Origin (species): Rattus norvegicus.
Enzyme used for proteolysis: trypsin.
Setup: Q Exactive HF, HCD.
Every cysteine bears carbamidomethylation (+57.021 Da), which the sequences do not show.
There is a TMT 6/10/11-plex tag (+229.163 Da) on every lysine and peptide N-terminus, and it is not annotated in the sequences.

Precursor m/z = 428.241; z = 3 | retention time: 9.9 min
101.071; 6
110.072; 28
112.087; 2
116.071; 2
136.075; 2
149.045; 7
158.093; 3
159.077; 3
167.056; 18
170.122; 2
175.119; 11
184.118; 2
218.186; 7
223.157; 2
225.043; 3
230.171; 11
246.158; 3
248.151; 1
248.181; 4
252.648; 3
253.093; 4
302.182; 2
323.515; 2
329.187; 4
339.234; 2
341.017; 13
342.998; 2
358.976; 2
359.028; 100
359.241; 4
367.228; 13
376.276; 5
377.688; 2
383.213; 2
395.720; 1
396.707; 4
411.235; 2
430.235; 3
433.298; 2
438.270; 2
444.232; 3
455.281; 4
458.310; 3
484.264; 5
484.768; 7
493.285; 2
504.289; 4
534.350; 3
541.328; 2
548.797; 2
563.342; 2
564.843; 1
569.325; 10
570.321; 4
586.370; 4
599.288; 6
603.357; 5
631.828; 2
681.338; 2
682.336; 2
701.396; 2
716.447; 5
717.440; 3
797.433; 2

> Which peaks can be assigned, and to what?
y1 +R = 175.119, y2 +A = 246.158, y3 +I = 359.241, y4 +V = 458.310, y6 +GA = 586.370, y7 +N(deam) = 701.396, b1 +H = 367.228, b1^2+ = 184.118, b2^2+ +Q = 248.151, b5^2+ +SN(deam)G = 377.688, y1-NH3 = 158.093, a1 = 339.234, imm(Q) = 101.071, imm(H) = 110.072, imm(R-NH3) = 112.087, tag ion = 230.171

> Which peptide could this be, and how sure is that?
1. HQSN(deam)GAVIAR - almost certain

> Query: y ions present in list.
y1, y2, y3, y4, y6 and y7.